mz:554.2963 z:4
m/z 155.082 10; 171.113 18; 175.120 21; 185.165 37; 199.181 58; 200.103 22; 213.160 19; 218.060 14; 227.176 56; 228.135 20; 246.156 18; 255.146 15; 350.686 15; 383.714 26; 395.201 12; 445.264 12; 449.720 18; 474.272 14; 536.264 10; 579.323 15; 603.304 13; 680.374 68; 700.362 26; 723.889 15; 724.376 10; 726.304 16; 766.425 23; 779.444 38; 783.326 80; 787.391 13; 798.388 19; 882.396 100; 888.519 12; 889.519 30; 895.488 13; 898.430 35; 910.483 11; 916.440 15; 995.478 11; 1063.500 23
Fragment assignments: 171.11: b2; 449.72: y7^2+; 798.39: y14^2+; 898.43: y7; 916.44: y16^2+
Proposed peptides:
#1 AVLVVHPDKATGQPYEQYAK (60%)
Precursor neutral mass: 2213.156 Da

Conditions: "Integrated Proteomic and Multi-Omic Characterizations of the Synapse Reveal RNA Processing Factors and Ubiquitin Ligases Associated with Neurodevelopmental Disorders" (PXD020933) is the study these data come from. Species listed for the study: Homo sapiens and Mus musculus. PSD fractionation (sucrose/Triton/deoxycholate) or antibody immunoprecipitation from cortex lysate; SDS-PAGE, gel slices trypsin-digested, peptides extracted, stage-tip desalting; nanoLC (EASY-nLC1200) on Q Exactive Plus Orbitrap. Enzyme used for proteolysis: trypsin. Acquired with HCD fragmentation.